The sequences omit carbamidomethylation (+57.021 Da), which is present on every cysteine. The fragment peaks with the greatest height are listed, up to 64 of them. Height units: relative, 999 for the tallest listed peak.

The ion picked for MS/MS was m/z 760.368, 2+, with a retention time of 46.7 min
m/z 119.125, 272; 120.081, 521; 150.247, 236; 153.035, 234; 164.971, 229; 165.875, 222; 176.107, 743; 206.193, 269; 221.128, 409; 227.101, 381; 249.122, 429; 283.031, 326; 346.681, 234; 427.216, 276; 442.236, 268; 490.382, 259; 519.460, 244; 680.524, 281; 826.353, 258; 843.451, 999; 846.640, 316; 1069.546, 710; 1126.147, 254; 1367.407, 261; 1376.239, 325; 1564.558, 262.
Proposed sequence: FTSDPEPTVEVNGK (60%); else something else (40%)
Observed mass: 1518.721 Da
Explained peaks:
- 120.08: imm(F)
- 221.13: a(2)
- 249.12: b(2)
- 427.22: int. EPTV
- 843.45: y(8)
- 1069.55: y(10)

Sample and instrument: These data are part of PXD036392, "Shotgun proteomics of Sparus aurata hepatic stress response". Taxon: Sparus aurata. Conditions of this sample: material: liver; trial: net handling; time: 45 days. The peptides result from digestion with trypsin. Instrument: Q Exactive.